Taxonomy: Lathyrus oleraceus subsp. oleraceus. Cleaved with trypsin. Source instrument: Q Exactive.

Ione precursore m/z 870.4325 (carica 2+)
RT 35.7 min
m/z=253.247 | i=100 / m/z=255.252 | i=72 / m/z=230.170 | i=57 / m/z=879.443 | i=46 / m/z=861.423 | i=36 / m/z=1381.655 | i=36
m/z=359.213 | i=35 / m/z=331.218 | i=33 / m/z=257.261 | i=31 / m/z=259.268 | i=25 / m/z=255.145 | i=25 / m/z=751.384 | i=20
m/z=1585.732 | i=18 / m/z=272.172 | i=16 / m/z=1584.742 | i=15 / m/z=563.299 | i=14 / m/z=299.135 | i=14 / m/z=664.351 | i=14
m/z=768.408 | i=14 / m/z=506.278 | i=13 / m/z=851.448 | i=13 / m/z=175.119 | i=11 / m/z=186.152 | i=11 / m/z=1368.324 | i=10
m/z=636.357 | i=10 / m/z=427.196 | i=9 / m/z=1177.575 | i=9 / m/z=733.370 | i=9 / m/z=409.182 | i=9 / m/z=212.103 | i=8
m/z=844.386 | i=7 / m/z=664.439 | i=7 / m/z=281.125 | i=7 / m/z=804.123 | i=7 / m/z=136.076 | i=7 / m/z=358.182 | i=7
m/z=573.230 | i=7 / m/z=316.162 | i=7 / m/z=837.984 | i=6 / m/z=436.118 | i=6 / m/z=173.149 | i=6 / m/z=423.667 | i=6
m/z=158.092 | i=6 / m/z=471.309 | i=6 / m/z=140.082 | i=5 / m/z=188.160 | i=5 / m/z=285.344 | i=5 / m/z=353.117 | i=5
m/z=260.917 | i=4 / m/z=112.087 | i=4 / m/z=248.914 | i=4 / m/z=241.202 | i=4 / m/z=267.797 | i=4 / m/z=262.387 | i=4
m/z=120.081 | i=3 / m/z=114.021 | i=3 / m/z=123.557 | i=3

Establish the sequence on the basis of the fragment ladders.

The neutral mass of the precursor (m/z 870.4325, 2+) is 1738.850 Da.

In the y series, reading runs from the C-terminus and begins at water plus a proton (19.018):
y1 175.119: +156.101 = R
y2 272.172: +97.053 = P
y? 861.423: +589.251 = a gap that this step does not resolve
y? 1381.655: +520.232 = a gap that this step does not resolve
What is left from the last y ion to MH+: 358.20 = E with the terminal +229.16

Stepping through the b ions from the N-terminus, beginning from a proton (1.007):
b1 359.213: +358.206 = E with the terminal +229.16
b2 506.278: +147.065 = F
b3 563.299: +57.021 = G
b4 664.351: +101.052 = T
b5 751.384: +87.033 = S
b6 879.443: +128.059 = Q
b? 1177.575: +298.132 = a gap that this step does not resolve

Between the cleavages of b 1177.575 and y 272.172, by the precursor mass: 291.12 = a gap that could be Q + Y

Together the steps give (+229.16)-EFGTSQ<298.132><291.12>PR, with each open stretch written as its mass.

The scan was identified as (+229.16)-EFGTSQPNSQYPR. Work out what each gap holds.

Gap 298.132 -> PNS (298.128)
Gap 291.12 -> QY (291.122)
Its calculated mass is 1738.848 Da, and the precursor gives 1738.850.

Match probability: 0.99
Marked peaks: imm(R-NH3) (112.087), imm(F) (120.081), imm(Y) (136.076), y1-NH3 (158.092), y1 (175.119), intact tag (230.170), y2-NH3 (255.145), y2 (272.172), int. PNS-H2O (281.125), int. PNS (299.135), a1 (331.218), b1 (359.213), int. SQPN (427.196), b2 (506.278), b3 (563.299), a4 (636.357), b4 (664.351), b5-H2O (733.370), b5 (751.384), a6 (851.448), y7 (861.423), b6 (879.443), b9 (1177.575), y12 (1381.655)